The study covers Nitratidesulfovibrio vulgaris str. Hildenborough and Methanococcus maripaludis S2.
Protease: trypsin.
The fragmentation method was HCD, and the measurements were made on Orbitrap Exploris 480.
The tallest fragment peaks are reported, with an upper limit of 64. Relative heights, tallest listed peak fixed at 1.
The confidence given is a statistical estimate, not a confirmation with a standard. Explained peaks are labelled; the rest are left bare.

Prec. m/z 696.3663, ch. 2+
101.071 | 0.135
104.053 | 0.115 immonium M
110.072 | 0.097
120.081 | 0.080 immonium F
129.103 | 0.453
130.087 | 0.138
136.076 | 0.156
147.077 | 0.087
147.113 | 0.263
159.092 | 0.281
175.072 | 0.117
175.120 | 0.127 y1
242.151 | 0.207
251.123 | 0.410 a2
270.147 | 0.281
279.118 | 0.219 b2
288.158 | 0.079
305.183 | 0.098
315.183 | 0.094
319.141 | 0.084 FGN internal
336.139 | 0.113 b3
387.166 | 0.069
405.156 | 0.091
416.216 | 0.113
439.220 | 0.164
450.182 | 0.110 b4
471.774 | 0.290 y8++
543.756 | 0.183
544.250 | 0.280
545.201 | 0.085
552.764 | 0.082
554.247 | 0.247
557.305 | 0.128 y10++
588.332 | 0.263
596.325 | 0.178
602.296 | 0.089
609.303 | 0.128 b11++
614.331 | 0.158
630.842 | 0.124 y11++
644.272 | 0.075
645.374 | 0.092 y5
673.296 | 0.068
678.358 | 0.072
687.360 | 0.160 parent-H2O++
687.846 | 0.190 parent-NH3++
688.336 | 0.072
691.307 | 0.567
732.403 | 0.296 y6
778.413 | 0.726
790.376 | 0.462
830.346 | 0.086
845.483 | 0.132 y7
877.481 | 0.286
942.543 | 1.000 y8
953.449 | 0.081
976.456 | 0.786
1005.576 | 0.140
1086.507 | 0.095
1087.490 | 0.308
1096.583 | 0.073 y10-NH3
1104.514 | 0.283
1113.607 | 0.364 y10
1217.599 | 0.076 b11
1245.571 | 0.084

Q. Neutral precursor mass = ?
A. (m/z − 1.00728) × 2 = 1390.718 Da.

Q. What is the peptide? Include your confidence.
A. {"MFGNPLSENVKR": "very strong"}
Probable co-eluting peptide: SSIQWVHDYEK [z=2] - y1 147.11, b2 175.07, b3 288.16, b4 416.22, y3 439.22, y4 554.25, b5 602.30, y5 691.31, y6 790.38, b8 953.45, y7 976.46, y8 1104.51